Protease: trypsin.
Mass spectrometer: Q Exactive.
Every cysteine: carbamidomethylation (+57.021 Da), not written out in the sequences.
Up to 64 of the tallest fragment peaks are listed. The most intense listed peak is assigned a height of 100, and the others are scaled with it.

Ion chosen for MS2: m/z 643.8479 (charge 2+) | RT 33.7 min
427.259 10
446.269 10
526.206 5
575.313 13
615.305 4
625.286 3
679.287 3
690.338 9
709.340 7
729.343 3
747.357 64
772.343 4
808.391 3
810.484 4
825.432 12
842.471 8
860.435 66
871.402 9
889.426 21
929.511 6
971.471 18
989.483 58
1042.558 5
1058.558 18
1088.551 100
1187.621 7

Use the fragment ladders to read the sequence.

Precursor m/z 643.8479 at 2+ works out to 1285.681 Da neutral mass.

y ions in order from the C-terminus, measured from water plus a proton (19.018):
y 446.269: +427.251 = residues left unassigned
y 575.313: +129.044 = E
y 690.338: +115.025 = D
y 747.357: +57.019 = G
y 860.435: +113.078 = L/I
y 989.483: +129.048 = E
y 1088.551: +99.068 = V
y 1187.621: +99.070 = V
Interval from the last y ion to the full peptide (MH+): 99.07 = V

These steps get as far as VVVELGDE<gap 427.251>, leaving the gaps open. L = Leu or Ile.

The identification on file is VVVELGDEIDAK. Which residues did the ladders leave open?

427.251 = IDAK (calculated 427.243)
The peptide's calculated mass is 1285.677 Da.

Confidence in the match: 99%
Interpreted peaks: 1088.55 = y10, 860.44 = y8, 747.36 = y7, 989.48 = y9, 971.47 = y9-18, 575.31 = y5, 446.27 = y4, 427.26 = b4, 690.34 = y6, 1187.62 = y11, 729.34 = y7-18